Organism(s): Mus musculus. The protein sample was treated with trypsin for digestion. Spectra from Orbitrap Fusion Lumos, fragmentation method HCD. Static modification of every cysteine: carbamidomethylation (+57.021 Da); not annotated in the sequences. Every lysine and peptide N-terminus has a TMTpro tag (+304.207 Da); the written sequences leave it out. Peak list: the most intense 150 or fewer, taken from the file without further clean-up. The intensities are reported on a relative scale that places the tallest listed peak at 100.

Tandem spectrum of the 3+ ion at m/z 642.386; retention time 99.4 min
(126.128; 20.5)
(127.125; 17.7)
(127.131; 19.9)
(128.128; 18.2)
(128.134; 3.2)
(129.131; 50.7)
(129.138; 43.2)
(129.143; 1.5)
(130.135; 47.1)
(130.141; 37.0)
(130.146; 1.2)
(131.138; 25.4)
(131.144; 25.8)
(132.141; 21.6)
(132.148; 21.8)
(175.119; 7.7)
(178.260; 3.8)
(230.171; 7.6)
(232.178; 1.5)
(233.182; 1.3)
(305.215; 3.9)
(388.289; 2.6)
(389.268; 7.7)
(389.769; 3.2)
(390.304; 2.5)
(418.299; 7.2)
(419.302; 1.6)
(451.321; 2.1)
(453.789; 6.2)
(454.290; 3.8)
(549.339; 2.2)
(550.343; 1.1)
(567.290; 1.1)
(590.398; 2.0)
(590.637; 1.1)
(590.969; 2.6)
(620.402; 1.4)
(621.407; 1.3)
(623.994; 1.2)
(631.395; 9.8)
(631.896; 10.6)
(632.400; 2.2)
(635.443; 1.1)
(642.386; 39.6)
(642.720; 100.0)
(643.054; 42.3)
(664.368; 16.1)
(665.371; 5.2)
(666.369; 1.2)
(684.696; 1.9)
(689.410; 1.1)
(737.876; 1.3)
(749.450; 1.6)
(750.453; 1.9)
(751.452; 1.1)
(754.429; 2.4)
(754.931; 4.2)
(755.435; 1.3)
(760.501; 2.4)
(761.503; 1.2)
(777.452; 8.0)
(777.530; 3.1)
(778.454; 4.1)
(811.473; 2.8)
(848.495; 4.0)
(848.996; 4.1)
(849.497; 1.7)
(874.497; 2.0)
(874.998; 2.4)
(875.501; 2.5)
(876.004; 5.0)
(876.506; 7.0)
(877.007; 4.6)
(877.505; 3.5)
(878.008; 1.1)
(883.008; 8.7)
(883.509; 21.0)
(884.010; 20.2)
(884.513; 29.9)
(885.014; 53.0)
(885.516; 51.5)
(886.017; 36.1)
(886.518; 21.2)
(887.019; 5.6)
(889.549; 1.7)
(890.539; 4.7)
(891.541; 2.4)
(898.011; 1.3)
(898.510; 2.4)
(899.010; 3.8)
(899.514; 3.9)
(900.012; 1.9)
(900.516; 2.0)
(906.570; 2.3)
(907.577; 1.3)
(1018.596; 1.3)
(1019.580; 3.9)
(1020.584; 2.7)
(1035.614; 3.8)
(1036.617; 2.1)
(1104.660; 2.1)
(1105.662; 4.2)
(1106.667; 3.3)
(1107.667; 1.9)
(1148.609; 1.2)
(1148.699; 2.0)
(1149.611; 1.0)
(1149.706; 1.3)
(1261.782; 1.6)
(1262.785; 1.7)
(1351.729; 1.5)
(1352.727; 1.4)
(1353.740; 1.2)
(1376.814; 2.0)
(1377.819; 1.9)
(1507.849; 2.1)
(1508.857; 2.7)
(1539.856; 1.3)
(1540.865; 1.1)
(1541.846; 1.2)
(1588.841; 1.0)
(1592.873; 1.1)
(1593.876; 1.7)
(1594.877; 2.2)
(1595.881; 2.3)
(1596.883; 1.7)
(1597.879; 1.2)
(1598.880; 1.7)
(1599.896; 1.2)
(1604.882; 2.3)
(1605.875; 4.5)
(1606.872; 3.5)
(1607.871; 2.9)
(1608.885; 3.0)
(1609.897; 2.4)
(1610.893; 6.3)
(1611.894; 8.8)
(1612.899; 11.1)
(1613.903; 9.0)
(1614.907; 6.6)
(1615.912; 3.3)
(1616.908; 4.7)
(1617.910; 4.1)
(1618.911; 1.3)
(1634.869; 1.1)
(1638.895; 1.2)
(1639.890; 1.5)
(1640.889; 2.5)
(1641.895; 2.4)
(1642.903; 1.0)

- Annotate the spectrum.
  175.119 (y1), 777.530 (y4), 389.268 (y4++), 906.570 (y5), 453.789 (y5++), 1035.614 (y6), 1148.699 (y7), 1261.782 (y8), 631.395 (y8++), 1376.814 (y9), 1507.849 (y10), 754.429 (y10++), 418.299 (b1), 549.339 (b2), 664.368 (b3), 777.452 (b4), 890.539 (b5), 1019.580 (b6), 590.398 (y2-NH3), 760.501 (y4-NH3), 889.549 (y5-NH3), 1018.596 (y6-NH3), 390.304 (a1), 642.386 (prec+++), 305.215 (whole tag), 126.128 (tag reporter), 127.125 (tag reporter), 127.131 (tag reporter), 128.128 (tag reporter), 128.134 (tag reporter), 129.131 (tag reporter), 129.138 (tag reporter), 129.143 (tag reporter), 130.135 (tag reporter), 130.141 (tag reporter), 130.146 (tag reporter), 131.138 (tag reporter), 131.144 (tag reporter), 132.141 (tag reporter), 132.148 (tag reporter), 389.769 (y4++ M+1), 419.302 (b1 M+1), 454.290 (y5++ M+1), 550.343 (b2 M+1), 631.896 (y8++ M+1), 632.400 (y8++ M+2), 665.371 (b3 M+1), 666.369 (b3 M+2), 754.931 (y10++ M+1), 755.435 (y10++ M+2), 761.503 (y4-NH3 M+1), 778.454 (b4 M+1), 891.541 (b5 M+1), 907.577 (y5 M+1), 1020.584 (b6 M+1), 1036.617 (y6 M+1), 1149.706 (y7 M+1), 1262.785 (y8 M+1), 1377.819 (y9 M+1), 1508.857 (y10 M+1)

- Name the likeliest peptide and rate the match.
  LMDLLEEGLKR, confident

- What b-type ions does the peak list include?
  b1, b2, b3, b4, b5 and b6.